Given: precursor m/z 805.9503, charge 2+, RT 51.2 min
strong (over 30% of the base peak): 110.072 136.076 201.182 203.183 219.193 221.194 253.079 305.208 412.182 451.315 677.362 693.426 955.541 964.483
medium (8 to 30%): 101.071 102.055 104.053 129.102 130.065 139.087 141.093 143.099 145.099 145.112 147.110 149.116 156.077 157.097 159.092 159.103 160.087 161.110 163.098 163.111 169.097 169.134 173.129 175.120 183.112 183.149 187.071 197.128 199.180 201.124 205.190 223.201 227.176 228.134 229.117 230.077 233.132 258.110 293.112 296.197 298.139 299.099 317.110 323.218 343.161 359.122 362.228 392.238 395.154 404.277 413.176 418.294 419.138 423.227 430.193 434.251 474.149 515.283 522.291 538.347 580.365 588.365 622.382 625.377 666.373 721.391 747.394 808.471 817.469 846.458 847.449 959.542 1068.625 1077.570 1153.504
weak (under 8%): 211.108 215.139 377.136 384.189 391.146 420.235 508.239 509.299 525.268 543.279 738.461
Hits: {"INDSILFDLEK(itraq8)": "99%"}
Error: -0.6 ppm
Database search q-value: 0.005
Protein match: 40S ribosomal protein S4 (C7M84_008122, A0A3R7MZN0)
Organism: Penaeus vannamei
Fragment assignments: 102.06 [imm. E], 211.11 [b2-NH3], 228.13 [b2], 343.16 [b3], 412.18 [b4-H2O], 430.19 [b4], 451.32 [y1], 515.28 [a5], 525.27 [b5-H2O], 543.28 [b5], 580.37 [y2], 808.47 [y4], 955.54 [y5], 1068.63 [y6]

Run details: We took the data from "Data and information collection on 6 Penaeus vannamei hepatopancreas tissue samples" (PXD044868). Species: Penaeus vannamei. Sample details: material: hepatopancreas; treatment: white spot syndrome virus infection; time: 12 h post infection. The protease here was trypsin. Recorded on Q Exactive HF.